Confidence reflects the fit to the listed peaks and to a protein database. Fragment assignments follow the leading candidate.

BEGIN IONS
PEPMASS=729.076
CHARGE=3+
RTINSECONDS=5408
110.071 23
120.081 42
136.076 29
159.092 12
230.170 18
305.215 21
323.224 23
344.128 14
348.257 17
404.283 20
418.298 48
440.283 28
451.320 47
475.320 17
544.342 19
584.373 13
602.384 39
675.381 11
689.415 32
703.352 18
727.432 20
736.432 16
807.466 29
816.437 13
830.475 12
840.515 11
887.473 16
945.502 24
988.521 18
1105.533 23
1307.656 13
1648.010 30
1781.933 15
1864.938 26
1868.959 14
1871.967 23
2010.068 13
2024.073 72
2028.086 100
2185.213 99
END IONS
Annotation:
mz,ion
451.32,y1 +K[TMTpro]
1781.93,y14
404.28,b1 +[TMTpro]-V
736.43,b4 +FAN
807.47,b5 +A
1307.66,b9
2185.21,p
120.08,F immonium
136.08,Y immonium
305.22,whole tag
Best match: [TMTpro]-VFANAYLSDLGGSIK[TMTpro] plus a sodium ion in place of a proton (+21.982 Da), site not determined - 40%

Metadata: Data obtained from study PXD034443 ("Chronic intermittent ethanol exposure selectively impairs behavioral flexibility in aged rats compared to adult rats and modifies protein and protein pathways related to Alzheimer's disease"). The sample under study is from Rattus norvegicus. The sample: material: hippocampus; time: aged (70 weeks old at start); tmt mix: ethanol gavage and water gavage rats; fraction: 16. The protein sample was treated with trypsin for digestion. Source instrument: Q Exactive HF.